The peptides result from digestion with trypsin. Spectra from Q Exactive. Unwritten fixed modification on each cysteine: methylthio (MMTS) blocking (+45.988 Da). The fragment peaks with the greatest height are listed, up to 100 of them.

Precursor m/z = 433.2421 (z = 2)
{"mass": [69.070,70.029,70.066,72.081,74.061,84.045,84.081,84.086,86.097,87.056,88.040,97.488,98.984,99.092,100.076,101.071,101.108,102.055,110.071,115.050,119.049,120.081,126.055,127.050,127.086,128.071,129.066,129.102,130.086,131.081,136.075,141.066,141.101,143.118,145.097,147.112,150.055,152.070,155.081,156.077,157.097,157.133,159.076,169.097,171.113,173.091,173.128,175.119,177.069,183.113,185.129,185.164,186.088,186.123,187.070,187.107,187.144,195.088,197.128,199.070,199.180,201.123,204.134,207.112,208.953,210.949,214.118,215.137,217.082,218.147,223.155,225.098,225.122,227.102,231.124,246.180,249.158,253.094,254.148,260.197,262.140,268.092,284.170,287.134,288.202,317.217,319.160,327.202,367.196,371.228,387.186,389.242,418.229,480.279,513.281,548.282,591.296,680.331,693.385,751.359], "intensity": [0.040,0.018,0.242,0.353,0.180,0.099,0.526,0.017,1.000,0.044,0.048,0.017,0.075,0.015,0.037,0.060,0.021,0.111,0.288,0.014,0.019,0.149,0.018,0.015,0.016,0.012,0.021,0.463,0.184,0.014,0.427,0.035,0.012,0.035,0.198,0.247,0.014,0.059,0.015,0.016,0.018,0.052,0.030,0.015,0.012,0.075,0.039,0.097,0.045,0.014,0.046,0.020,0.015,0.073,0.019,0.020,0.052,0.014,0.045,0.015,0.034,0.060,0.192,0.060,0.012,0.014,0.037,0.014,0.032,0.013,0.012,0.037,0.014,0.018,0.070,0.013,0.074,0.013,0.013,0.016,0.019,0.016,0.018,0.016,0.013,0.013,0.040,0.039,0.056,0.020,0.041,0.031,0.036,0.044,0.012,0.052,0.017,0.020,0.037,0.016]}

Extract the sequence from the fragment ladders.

The neutral mass calculated from the precursor m/z 433.2421 and charge 2+ is 864.470 Da.

The y ladder begins at 19.018 (water plus a proton) and is read from the C-terminus:
y1 147.112: +128.094 = K
y2 204.134: +57.022 = G
y3 367.196: +163.062 = Y
y4 480.279: +113.083 = L/I
y6 693.385: +213.106 = a gap that may be G + R, or N + V (this step gives no order)
From the last y ion to the intact peptide (MH+): 172.09 = a gap that may be A + T (this step gives no order)

b ladder, starting at 1.007 for a proton, read from the N-terminus:
b2 173.091: +172.084 = a gap that may be A + T (this step gives no order)
b3 287.134: +114.043 = N

Between the cleavages of b 287.134 and y 480.279, by the precursor mass: 99.07 = V

What the steps support is [172.084]NVLYGK; they leave the rest open. L stands for leucine or isoleucine, which have the same mass.

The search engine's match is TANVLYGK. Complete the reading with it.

TA weighs 172.085, for the gap of 172.084.
Its calculated mass is 864.471 Da, and the precursor gives 864.470.

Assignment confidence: 99%
Peak labels: [(147.112, "y1"), (204.134, "y2"), (367.196, "y3"), (480.279, "y4"), (693.385, "y6"), (173.091, "b2"), (287.134, "b3"), (129.102, "y1-H2O"), (130.086, "y1-NH3"), (186.123, "y2-H2O"), (187.107, "y2-NH3"), (155.081, "b2-H2O"), (74.061, "a1"), (145.097, "a2"), (186.088, "AN internal"), (214.118, "NV internal"), (327.202, "NVL internal"), (72.081, "immonium V"), (84.081, "immonium K-NH3"), (86.097, "immonium L/I"), (87.056, "immonium N"), (101.108, "immonium K"), (136.075, "immonium Y")]